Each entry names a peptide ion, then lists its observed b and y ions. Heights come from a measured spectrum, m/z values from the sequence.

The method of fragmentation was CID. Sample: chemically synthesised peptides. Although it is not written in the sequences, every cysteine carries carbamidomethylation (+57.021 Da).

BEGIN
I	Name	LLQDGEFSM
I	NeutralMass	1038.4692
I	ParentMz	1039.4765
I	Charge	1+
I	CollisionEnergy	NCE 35
"No.","m/z","intensidade","atribuição"
"1","355.234","400","b3"
"2","384.159","600","y3"
"3","470.261","1800","b4"
"4","513.201","200","y4"
"5","527.282","700","b5"
"6","570.223","900","y5"
"7","656.325","5200","b6"
"8","685.250","2300","y6"
"9","803.393","9999","b7"
"10","813.308","7402","y7"
"11","890.425","9301","b8"
"12","926.392","600","y8"
END

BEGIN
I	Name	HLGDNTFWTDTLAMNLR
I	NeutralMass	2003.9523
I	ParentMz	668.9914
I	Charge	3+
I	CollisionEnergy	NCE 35
"No.","m/z","intensidade","atribuição"
"1","288.203","800","y2"
"2","302.665","100","y5 2+"
"3","319.648","100","b6 2+"
"4","393.182","300","b7 2+"
"5","402.246","2800","y3"
"6","409.731","300","y7 2+"
"7","423.199","200","b4"
"8","467.245","100","y8 2+"
"9","486.222","1500","b8 2+"
"10","517.769","1000","y9 2+"
"11","533.286","6899","y4"
"12","536.746","900","b9 2+"
"13","537.242","900","b5"
"14","594.259","1100","b10 2+"
"15","604.324","9999","y5"
"16","610.808","1300","y10 2+"
"17","638.289","1000","b6"
"18","644.783","2099","b11 2+"
"19","684.342","1000","y11 2+"
"20","701.325","4799","b12 2+"
"21","717.408","1800","y6"
"22","736.844","6201","b13 2+"
"23","785.358","2500","b7"
"24","791.888","200","y13 2+"
"25","802.364","3000","b14 2+"
"26","818.455","1000","y7"
"27","849.401","200","y14 2+"
"28","859.386","1300","b15 2+"
"29","877.912","300","y15 2+"
"30","915.928","1000","b16 2+"
"31","933.482","700","y8"
"32","934.454","500","y16 2+"
"33","971.437","900","b8"
"34","1034.530","800","y9"
"35","1072.485","200","b9"
"36","1187.512","200","b10"
"37","1220.609","300","y10"
"38","1288.559","200","b11"
END

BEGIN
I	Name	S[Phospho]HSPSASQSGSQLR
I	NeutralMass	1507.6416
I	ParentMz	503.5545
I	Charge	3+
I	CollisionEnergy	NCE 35
"No.","m/z","intensidade","atribuição"
"1","175.119","700","y1"
"2","252.150","100","y4 2+"
"3","280.661","200","y5 2+"
"4","288.203","1800","y2"
"5","305.065","200","b2"
"6","324.113","1899","b6 2+"
"7","367.629","1700","b7 2+"
"8","388.206","1600","y7 2+"
"9","392.097","200","b3"
"10","416.262","1100","y3"
"11","431.723","4899","y8 2+"
"12","467.241","600","y9 2+"
"13","475.174","8798","b9 2+"
"14","489.149","400","b4"
"15","547.201","600","b11 2+"
"16","559.283","200","y11 2+"
"17","560.315","9398","y5"
"18","576.181","700","b5"
"19","602.799","1999","y12 2+"
"20","611.230","2099","b12 2+"
"21","647.219","9999","b6"
"22","667.772","1800","b13 2+"
"23","734.250","1300","b7"
"24","775.406","500","y7"
"25","862.309","900","b8"
END

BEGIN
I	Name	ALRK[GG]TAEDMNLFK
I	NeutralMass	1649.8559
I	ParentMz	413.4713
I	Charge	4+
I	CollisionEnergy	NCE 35
"No.","m/z","intensidade","atribuição"
"1","147.113","500","y1"
"2","171.118","100","b3 2+"
"3","185.128","300","b2"
"4","204.136","400","y3 2+"
"5","228.810","400","b5 3+"
"6","252.489","300","b6 3+"
"7","261.158","1100","y4 2+"
"8","292.187","100","b4 2+"
"9","294.181","3000","y2"
"10","295.503","1500","b7 3+"
"11","326.678","700","y5 2+"
"12","333.845","1999","b8 3+"
"13","341.230","300","b3"
"14","342.711","600","b5 2+"
"15","377.526","900","b9 3+"
"16","378.230","1400","b6 2+"
"17","384.191","400","y6 2+"
"18","407.265","3300","y3"
"19","437.552","100","y10 3+"
"20","442.751","1100","b7 2+"
"21","448.713","200","y7 2+"
"22","453.235","900","b11 3+"
"23","484.231","200","y8 2+"
"24","489.586","600","y11 3+"
"25","500.265","9999","b8 2+"
"26","502.257","300","b12 3+"
"27","521.308","4899","y4"
"28","527.280","400","y12 3+"
"29","534.755","400","y9 2+"
"30","565.785","3200","b9 2+"
"31","583.367","200","b4"
"32","622.806","5898","b10 2+"
"33","652.349","100","y5"
"34","679.348","600","b11 2+"
"35","790.417","900","y12 2+"
END

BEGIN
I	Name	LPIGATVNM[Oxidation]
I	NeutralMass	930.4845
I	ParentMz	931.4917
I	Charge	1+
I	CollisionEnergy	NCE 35
"No.","m/z","intensidade","atribuição"
"1","280.096","2179","y2"
"2","324.228","256","b3"
"3","379.165","1153","y3"
"4","381.250","513","b4"
"5","452.287","2563","b5"
"6","480.212","1538","y4"
"7","551.249","769","y5"
"8","553.334","3845","b6"
"9","608.271","3845","y6"
"10","652.403","9999","b7"
"11","721.355","2435","y7"
"12","766.446","9613","b8"
"13","818.408","3205","y8"
END

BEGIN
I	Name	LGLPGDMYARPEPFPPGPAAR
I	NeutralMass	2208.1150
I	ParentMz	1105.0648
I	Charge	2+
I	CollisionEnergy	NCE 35
"No.","m/z","intensidade","atribuição"
"1","414.246","100","y4"
"2","471.267","100","y5"
"3","568.320","200","y6"
"4","646.349","200","y12 2+"
"5","665.373","1000","y7"
"6","681.867","200","y13 2+"
"7","763.399","200","y14 2+"
"8","828.919","9999","y15 2+"
"9","886.433","200","y16 2+"
"10","909.494","4699","y9"
"11","963.470","1100","y18 2+"
"12","1018.009","200","b20 2+"
"13","1020.012","500","y19 2+"
"14","1048.523","200","y20 2+"
"15","1074.540","1300","b10"
"16","1135.589","3401","y11"
"17","1300.635","2800","b12"
"18","1525.791","100","y14"
"19","1544.757","1300","b14"
"20","1641.809","200","b15"
"21","1795.884","200","b17"
END

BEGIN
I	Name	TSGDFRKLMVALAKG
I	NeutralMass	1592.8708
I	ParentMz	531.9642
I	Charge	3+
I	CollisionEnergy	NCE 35
"No.","m/z","intensidade","atribuição"
"1","189.087","800","b2"
"2","204.134","400","y2"
"3","246.108","100","b3"
"4","275.171","400","y3"
"5","279.684","100","y6 2+"
"6","332.656","100","b6 2+"
"7","345.204","200","y7 2+"
"8","361.135","600","b4"
"9","388.255","800","y4"
"10","396.704","400","b7 2+"
"11","401.746","300","y8 2+"
"12","453.246","2099","b8 2+"
"13","459.293","1800","y5"
"14","465.794","500","y9 2+"
"15","508.204","900","b5"
"16","518.766","1600","b9 2+"
"17","543.844","300","y10 2+"
"18","558.361","1700","y6"
"19","568.300","1000","b10 2+"
"20","603.819","1000","b11 2+"
"21","617.379","5698","y11 2+"
"22","660.361","1400","b12 2+"
"23","664.305","500","b6"
"24","674.892","1000","y12 2+"
"25","689.401","1899","y7"
"26","695.879","3999","b13 2+"
"27","703.403","9999","y13 2+"
"28","746.919","3601","y14 2+"
"29","759.927","200","b14 2+"
"30","792.400","600","b7"
"31","802.486","400","y8"
"32","905.484","300","b8"
"33","1036.524","100","b9"
END

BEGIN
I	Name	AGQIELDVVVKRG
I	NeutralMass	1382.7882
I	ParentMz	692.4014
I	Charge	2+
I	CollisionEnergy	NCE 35
"No.","m/z","intensidade","atribuição"
"1","232.140","700","y2"
"2","257.124","2199","b3"
"3","329.224","200","y6 2+"
"4","360.235","1700","y3"
"5","370.208","800","b4"
"6","386.737","400","y7 2+"
"7","443.279","600","y8 2+"
"8","459.304","3899","y4"
"9","499.251","1500","b5"
"10","507.801","1100","y9 2+"
"11","558.372","4399","y5"
"12","564.343","3501","y10 2+"
"13","576.835","800","b11 2+"
"14","612.335","1000","b6"
"15","628.372","1999","y11 2+"
"16","654.885","3300","b12 2+"
"17","656.883","1600","y12 2+"
"18","657.441","9999","y6"
"19","727.362","2400","b7"
"20","772.468","7099","y7"
"21","826.430","1500","b8"
"22","885.552","8798","y8"
"23","925.499","1600","b9"
"24","1014.594","9901","y9"
"25","1024.567","800","b10"
"26","1127.678","2900","y10"
END

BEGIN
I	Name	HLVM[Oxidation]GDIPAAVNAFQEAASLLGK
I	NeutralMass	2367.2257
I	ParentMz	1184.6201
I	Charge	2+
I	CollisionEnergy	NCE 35
"No.","m/z","intensidade","atribuição"
"1","430.302","101","y4"
"2","497.254","202","b4"
"3","517.334","404","y5"
"4","554.276","101","b5"
"5","588.372","404","y6"
"6","653.335","202","b13 2+"
"7","659.409","505","y7"
"8","669.302","2020","b6"
"9","709.886","202","y14 2+"
"10","782.387","5048","b7"
"11","788.451","404","y8"
"12","790.898","101","b15 2+"
"13","793.930","202","y16 2+"
"14","850.473","202","y17 2+"
"15","855.419","303","b16 2+"
"16","879.439","202","b8"
"17","890.938","303","b17 2+"
"18","916.510","505","y9"
"19","926.457","505","b18 2+"
"20","936.497","202","y19 2+"
"21","950.476","707","b9"
"22","969.973","303","b19 2+"
"23","1010.014","202","y20 2+"
"24","1021.514","808","b10"
"25","1026.515","303","b20 2+"
"26","1059.549","404","y21 2+"
"27","1063.578","909","y10"
"28","1083.057","404","b21 2+"
"29","1111.567","303","b22 2+"
"30","1116.091","303","y22 2+"
"31","1120.582","1717","b11"
"32","1134.615","707","y11"
"33","1234.625","505","b12"
"34","1248.658","2221","y12"
"35","1305.662","505","b13"
"36","1347.727","1515","y13"
"37","1418.764","1111","y14"
"38","1452.730","707","b14"
"39","1489.801","303","y15"
"40","1580.789","303","b15"
"41","1586.854","9999","y16"
"42","1699.938","2020","y17"
"43","1709.832","303","b16"
"44","1780.869","303","b17"
"45","1814.965","101","y18"
"46","1851.906","505","b18"
"47","1871.986","505","y19"
"48","1938.938","202","b19"
END